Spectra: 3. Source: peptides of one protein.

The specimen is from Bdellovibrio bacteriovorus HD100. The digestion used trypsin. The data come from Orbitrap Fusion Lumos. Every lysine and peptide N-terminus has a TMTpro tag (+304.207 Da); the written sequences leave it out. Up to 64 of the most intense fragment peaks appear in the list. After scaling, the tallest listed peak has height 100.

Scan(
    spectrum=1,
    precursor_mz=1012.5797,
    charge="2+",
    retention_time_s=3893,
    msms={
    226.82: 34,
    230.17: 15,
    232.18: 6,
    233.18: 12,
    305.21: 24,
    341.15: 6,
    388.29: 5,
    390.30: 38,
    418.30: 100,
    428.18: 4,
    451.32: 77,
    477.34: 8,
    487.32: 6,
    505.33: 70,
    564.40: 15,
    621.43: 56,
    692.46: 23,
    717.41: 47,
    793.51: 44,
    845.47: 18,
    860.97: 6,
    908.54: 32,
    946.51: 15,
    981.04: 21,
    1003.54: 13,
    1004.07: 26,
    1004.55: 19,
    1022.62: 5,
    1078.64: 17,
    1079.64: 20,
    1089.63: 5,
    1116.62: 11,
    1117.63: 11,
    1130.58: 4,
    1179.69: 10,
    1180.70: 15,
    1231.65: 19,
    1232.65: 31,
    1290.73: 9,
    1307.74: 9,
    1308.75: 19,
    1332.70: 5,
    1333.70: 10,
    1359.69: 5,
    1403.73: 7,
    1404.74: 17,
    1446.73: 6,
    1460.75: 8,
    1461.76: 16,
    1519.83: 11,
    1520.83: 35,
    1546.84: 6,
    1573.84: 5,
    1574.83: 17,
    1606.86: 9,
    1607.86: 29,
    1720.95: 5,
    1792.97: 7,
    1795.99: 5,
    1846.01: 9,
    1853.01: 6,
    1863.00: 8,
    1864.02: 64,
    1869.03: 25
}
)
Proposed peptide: ISPDQTGIDTAGIK
Estimated probability: 99%
Ions assigned:
y1 451.32
y2 564.40
y3 621.43
y4 692.46
y5 793.51
y6 908.54
y8 1078.64
y9 1179.69
y10 1307.74
y12 1519.83
y13 1606.86
b1 418.30
b2 505.33
b4 717.41
b5 845.47
b6 946.51
b7 1003.54
b8 1116.62
b9 1231.65
b10 1332.70
b11 1403.73
b12 1460.75
b13 1573.84
y10-NH3 1290.73
b2-H2O 487.32
a1 390.30
a2 477.34
prec-NH3++ 1004.07
PDQ internal 341.15
SPDQ internal 428.18
intact tag 305.21
y8 isotope 1079.64
b8 isotope 1117.63

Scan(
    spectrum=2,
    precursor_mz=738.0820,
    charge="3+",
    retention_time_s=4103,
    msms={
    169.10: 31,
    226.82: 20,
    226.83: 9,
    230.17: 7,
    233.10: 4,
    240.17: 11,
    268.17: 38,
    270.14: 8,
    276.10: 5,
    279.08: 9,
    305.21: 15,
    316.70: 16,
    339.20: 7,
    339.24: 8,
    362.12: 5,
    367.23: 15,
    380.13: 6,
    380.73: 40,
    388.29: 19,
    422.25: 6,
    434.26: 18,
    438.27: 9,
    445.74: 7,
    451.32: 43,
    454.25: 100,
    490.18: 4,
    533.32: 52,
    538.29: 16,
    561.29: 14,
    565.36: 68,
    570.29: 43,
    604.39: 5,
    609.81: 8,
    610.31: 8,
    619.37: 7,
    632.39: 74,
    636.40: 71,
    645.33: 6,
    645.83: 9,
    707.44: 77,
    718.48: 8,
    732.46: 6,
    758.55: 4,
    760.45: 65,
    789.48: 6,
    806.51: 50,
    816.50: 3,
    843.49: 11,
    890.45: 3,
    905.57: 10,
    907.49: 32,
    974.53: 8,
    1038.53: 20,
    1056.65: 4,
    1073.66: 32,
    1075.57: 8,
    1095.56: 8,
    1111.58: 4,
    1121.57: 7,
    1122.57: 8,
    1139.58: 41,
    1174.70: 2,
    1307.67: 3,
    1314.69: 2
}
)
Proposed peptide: EVVQM[Oxidation]MTPAVVAANK
Estimated probability: 99%
Ions assigned:
y1 451.32
y2 565.36
y3 636.40
y4 707.44
y5 806.51
y6 905.57
y8 1073.66
y9 1174.70
b1 434.26
b2 533.32
b3 632.39
b4 760.45
b5 907.49
b6 1038.53
b7 1139.58
b9 1307.67
y3-NH3 619.37
y5-NH3 789.48
b5-CH4SO 843.49
b5-NH3 890.45
b6-CH4SO 974.53
b7-CH4SO 1075.57
b7-H2O 1121.57
a3 604.39
a4 732.46
a7 1111.58
PA internal 169.10
MT internal 233.10
PAV internal 268.17
TPA internal 270.14
QM[Oxidation] internal 276.10
M[Oxidation]M internal 279.08
M[Oxidation]MT-H2O internal 362.12
PAVV internal 367.23
M[Oxidation]MT internal 380.13
PAVVA internal 438.27
intact tag 305.21
b7-H2O isotope 1122.57

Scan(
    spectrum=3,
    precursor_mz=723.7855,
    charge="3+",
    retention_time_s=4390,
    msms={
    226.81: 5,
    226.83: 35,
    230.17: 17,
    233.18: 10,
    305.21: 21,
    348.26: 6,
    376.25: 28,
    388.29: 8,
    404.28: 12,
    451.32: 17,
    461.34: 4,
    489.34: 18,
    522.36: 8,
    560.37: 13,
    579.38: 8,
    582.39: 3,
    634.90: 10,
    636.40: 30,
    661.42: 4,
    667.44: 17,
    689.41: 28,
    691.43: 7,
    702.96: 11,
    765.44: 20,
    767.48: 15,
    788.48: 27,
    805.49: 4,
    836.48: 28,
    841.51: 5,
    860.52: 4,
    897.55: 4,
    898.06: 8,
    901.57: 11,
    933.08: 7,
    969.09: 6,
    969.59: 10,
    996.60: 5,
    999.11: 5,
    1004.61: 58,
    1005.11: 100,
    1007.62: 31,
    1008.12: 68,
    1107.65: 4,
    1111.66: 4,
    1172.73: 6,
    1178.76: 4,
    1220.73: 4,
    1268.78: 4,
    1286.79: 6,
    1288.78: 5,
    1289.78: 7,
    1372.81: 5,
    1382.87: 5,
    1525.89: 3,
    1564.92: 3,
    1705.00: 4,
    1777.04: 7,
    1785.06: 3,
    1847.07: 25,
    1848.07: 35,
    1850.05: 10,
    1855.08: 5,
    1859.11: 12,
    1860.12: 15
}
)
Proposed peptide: ALAEVIKAEGGAK
Estimated probability: 99%
Ions assigned:
y1 451.32
y2 522.36
y3 579.38
y4 636.40
y5 765.44
y6 836.48
y7 1268.78
y7++ 634.90
y8++ 691.43
y10++ 805.49
y12++ 897.55
b1 376.25
b2 489.34
b3 560.37
b4 689.41
b5 788.48
b6 901.57
b7++ 667.44
b8++ 702.96
b9++ 767.48
a1 348.26
a2 461.34
a4 661.42
intact tag 305.21
y12++ isotope 898.06

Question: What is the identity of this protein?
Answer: Electron transfer flavoprotein subunit beta (etfB, Q6MRQ2).

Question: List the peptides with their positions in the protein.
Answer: ISPDQTGIDTAGIK (19-32), ALAEVIKAEGGAK (100-112), EVVQMMTPAVVAANK (166-180).

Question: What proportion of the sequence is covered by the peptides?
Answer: 42 of 257 residues, which is 16%.